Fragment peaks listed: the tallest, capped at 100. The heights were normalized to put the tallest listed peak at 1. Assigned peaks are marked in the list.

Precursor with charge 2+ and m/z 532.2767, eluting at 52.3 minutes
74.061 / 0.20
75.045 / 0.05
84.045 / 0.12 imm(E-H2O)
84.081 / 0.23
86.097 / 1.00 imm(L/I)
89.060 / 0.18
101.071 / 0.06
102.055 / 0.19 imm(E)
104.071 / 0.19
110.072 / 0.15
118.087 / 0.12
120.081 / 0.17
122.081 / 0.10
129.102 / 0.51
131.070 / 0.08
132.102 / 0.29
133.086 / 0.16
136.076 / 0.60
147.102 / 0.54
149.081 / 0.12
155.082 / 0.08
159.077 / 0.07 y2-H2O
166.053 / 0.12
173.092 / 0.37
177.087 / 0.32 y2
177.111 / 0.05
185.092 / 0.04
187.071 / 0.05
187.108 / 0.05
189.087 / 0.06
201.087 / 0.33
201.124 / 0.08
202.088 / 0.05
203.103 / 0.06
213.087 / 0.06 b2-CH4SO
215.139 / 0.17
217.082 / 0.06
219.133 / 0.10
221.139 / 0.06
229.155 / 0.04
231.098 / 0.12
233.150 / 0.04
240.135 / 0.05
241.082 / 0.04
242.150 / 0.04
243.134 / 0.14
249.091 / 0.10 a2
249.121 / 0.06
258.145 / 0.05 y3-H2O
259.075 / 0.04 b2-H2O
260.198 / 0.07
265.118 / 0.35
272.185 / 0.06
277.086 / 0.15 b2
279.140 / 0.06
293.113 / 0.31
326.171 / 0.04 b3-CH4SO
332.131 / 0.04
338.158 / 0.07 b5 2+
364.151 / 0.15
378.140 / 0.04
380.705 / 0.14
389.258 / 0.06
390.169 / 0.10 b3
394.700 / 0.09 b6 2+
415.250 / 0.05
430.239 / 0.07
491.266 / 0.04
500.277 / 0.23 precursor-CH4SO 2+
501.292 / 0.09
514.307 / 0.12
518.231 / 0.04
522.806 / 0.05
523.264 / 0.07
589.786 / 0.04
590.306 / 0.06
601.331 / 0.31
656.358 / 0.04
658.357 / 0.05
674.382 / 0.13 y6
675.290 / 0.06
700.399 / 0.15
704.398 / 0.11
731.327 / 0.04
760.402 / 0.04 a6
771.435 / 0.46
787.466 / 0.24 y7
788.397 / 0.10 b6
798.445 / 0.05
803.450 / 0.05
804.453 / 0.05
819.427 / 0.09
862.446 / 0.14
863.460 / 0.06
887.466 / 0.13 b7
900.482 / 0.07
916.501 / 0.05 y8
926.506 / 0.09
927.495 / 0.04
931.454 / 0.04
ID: M[Oxidation]ELERIVSA
Reliability: firm
PTMs: oxidation on M1
Chemical formula: C44H78N12O16S
Calculated mass: 1062.5379 Da
Matched intensity: 25%
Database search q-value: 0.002
Source protein: CUE domain-containing protein 2 (CUEDC2, Q9H467)
Protein positions: 1-9
Neutral mass: 1062.539 Da
Order taken from the database: E4-R5, S8-A9

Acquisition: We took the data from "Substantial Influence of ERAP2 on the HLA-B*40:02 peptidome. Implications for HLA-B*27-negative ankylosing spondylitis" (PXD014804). Source organism: Homo sapiens. Experimental condition: strain: HMy2.C1R transfected with HLA-B*40:02; material: B lymphoblastoid cells; extract: HLA class I-bound peptides (W6/32 immunoaffinity, acid elution). Digestion: none; peptides measured without protease treatment. Run on Q Exactive, fragmented with HCD.